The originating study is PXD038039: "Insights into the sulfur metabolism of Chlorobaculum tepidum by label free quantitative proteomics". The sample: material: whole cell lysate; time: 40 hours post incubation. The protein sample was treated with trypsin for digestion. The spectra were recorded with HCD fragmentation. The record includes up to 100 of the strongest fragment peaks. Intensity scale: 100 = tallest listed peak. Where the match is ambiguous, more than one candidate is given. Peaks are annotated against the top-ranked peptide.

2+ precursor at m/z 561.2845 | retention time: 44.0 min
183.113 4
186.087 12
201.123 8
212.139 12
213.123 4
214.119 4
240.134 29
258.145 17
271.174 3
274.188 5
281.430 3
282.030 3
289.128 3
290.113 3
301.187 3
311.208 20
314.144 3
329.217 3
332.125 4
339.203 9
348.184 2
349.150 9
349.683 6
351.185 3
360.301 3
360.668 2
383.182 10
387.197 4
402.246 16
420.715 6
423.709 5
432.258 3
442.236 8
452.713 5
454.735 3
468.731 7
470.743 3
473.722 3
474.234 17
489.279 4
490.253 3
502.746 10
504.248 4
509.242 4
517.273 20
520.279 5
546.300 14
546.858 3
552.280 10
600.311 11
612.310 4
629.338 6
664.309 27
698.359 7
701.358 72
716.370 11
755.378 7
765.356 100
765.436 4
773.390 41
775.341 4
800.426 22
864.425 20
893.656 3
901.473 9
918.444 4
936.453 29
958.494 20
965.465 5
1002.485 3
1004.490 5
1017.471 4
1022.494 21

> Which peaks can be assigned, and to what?
  274.188 y2
  402.246 y3
  517.273 y4
  664.309 y5
  765.356 y6
  383.182 y6++
  864.425 y7
  965.465 y8
  1022.494 y9
  258.145 b3
  600.311 y5-CH4SO
  701.358 y6-CH4SO
  351.185 y6-CH4SO++
  800.426 y7-CH4SO
  423.709 y7-H2O++
  901.473 y8-CH4SO
  474.234 y8-H2O++
  958.494 y9-CH4SO
  1004.490 y9-H2O
  502.746 y9-H2O++
  240.134 b3-H2O
  339.203 b4-H2O
  552.280 prec-H2O++
  183.113 internal TV-H2O
  201.123 internal TV

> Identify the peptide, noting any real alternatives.
VGTVTM[+15.9949]DQVR [99%]

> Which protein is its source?
Large ribosomal subunit protein uL11 (rplK, Q8KG19), residues 97 to 106.

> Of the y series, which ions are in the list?
y2, y3, y4, y5, y6, y7, y8 and y9.